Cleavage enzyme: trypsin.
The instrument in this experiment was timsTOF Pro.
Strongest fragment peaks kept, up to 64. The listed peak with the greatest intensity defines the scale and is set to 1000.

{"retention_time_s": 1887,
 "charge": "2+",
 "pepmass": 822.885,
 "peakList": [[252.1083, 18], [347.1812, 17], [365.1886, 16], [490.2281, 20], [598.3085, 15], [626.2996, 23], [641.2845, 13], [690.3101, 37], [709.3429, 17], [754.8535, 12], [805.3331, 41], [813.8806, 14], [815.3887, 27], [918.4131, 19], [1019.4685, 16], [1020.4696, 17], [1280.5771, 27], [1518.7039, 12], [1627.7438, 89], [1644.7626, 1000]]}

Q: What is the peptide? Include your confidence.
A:
  HNLNFTIDAEEADR, probability 0.99

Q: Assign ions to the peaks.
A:
mz,ion
252.11,b2
347.18,b3-H2O
365.19,b3
490.23,y4
598.31,a5
626.30,b5
690.31,y6
709.34,b6-H2O
805.33,y7
813.88,precursor-H2O^2+
918.41,y8
1019.47,y9
1020.47,y9 iso1
1280.58,y11
1644.76,precursor

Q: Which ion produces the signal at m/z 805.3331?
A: The signal at m/z 805.3331 corresponds to y7, namely the last 7 residues (DAEEADR), charge 1+.